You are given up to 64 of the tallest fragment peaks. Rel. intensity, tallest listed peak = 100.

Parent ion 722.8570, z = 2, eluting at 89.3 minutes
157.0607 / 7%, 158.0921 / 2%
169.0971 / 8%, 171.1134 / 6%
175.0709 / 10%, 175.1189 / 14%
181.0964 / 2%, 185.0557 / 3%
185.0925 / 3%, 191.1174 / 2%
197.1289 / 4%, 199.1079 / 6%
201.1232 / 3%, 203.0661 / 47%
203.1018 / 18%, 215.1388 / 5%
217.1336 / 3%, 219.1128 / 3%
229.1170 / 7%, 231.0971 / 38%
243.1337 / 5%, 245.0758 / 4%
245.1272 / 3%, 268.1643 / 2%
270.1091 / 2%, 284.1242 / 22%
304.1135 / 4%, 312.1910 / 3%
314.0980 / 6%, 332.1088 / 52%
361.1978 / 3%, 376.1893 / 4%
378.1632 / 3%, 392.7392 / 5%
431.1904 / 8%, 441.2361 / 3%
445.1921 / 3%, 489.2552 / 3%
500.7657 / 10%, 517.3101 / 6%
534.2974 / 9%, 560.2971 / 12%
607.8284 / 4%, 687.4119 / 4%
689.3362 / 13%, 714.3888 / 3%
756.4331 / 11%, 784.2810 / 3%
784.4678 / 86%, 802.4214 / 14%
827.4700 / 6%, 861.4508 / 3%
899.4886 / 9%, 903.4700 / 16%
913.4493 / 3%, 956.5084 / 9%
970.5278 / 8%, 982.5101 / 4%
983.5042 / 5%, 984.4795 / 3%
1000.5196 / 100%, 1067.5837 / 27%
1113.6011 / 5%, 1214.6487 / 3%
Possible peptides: {"SDELPTLEAQWR": "99%"}
Modified residues: none; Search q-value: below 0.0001; Source protein: Chromosome partition protein Smc (smc, Q1LNG7); Position in protein: 367-378; Observed mass: 1443.699 Da
Ion assignments: y1 175.12, y2 361.20, y3 489.26, y4 560.30, y5 689.34, y6 802.42, y7 903.47, y8 1000.52, y8 2+ 500.77, y9 1113.60, b2 203.07, b3 332.11, b4 445.19, y1-NH3 158.09, y8-H2O 982.51, b2-H2O 185.06, b3-H2O 314.10, a2 175.07, a3 304.11, int. PT-CO 171.11, int. PT-H2O 181.10, int. TL-H2O 197.13, int. PT 199.11, int. TL 215.14, int. EL 243.13, int. DE 245.08, int. LPT 312.19, int. ELPT 441.24
Probably co-isolated: TEFPADPGLTGALR/2 at m/z 722.88, with b2 231.10, b3 378.16, y5 517.31, y7 687.41, y8 784.47, y9 899.49, y10 970.53, y11 1067.58, y12 1214.65

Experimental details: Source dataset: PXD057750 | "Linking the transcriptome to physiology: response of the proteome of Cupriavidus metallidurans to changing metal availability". The origin of the sample is Cupriavidus metallidurans CH34. The sample: medium: Tris-buffered mineral salt medium with sodium gluconate. Protease: trypsin. Tandem mass spectra were obtained on Orbitrap Exploris 480 by means of HCD fragmentation.